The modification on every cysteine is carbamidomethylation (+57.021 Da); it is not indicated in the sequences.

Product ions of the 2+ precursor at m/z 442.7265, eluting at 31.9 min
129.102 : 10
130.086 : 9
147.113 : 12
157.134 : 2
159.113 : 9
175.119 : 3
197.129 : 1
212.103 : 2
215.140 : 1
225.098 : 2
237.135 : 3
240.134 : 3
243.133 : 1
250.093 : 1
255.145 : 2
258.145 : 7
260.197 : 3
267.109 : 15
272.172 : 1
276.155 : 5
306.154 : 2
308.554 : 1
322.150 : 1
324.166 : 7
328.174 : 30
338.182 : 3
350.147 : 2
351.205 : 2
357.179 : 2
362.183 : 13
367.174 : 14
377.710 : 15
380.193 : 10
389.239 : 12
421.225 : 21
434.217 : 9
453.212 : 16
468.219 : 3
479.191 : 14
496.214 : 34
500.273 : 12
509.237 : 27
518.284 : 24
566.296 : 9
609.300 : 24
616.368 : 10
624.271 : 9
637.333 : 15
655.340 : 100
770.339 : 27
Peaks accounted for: 147.113 = y1 +K, 276.155 = y2 +E, 389.239 = y3 +L, 518.284 = y4 +E, 655.340 = y5 +H, 328.174 = y5^2, 377.710 = y6^2 +V, 367.174 = b3 +[+43.0058]-SVH, 496.214 = b4 +E, 609.300 = b5 +L, 129.102 = y1-H2O, 130.086 = y1-NH3, 258.145 = y2-H2O, 500.273 = y4-H2O, 637.333 = y5-H2O, 212.103 = b2-H2O, 468.219 = a4, 434.217 = precursor-NH3^2, 215.140 = int EL-CO, 237.135 = int VH, 243.133 = int EL, 267.109 = int HE, 362.183 = int HEL-H2O, 380.193 = int HEL, 509.237 = int HELE
ID: [+43.0058]-SVHELEK
Estimated confidence: 0.90
Other contenders: none in contention
Calculated monoisotopic mass: 883.4399 Da; Error: -1.7 ppm; Taxon: Homo sapiens; Stretches of unproven order: none

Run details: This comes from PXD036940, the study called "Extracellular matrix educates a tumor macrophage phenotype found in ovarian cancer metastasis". Material from Homo sapiens was analysed. Digestion of the proteins employed trypsin. Instrument = Q Exactive.